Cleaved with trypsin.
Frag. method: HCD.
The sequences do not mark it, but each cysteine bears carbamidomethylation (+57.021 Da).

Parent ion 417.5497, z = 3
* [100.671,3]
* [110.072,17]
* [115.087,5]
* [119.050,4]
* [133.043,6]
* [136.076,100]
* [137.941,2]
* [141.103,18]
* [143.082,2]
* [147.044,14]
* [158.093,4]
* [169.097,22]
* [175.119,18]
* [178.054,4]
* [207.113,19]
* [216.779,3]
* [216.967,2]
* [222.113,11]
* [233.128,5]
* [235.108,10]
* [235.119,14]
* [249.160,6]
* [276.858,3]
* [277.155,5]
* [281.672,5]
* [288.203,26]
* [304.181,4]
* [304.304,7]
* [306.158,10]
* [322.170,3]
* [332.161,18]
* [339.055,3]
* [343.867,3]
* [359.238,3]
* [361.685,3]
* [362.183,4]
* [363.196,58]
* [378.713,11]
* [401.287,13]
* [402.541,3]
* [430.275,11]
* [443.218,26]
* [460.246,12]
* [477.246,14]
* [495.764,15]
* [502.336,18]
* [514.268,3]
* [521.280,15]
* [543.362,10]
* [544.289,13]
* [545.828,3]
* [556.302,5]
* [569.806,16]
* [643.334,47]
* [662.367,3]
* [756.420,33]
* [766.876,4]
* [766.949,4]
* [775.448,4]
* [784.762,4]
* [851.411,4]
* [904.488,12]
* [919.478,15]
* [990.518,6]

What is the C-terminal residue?
Arginine, R.

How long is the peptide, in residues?
The peptide is 10 residues long.

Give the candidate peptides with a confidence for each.
YPAYLSIHMR (confidence 99%)

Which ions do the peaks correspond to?
| m/z | ion |
|---|---|
| 136.076 | imm Y |
| 363.196 | y9 3+ |
| 643.334 | y5 |
| 756.420 | y6 |
| 443.218 | y3 |
| 169.097 | internal PA |
| 207.113 | internal AY-CO |
| 175.119 | y1 |
| 332.161 | b3 |
| 141.103 | internal PA-CO |
| 110.072 | imm H |
| 919.478 | y7 |
| 495.764 | y8 2+ |
| 544.289 | y9 2+ |
| 460.246 | y7 2+ |
| 378.713 | y6 2+ |
| 222.113 | y3 2+ |
| 306.158 | y2 |
| 235.108 | internal AY |
| 990.518 | y8 |
| 249.160 | internal YL-CO |
| 277.155 | internal YL |
| 556.302 | y4 |
| 233.128 | a2 |
| 158.093 | y1-NH3 |
| 322.170 | y5 2+ |
Probable co-eluting peptide: LPHELCTLIR [z=3] - y2 288.203, y3 401.287, b4 477.246, y4 502.336, y5 662.367, y6 775.448, b7 851.411, y7 904.488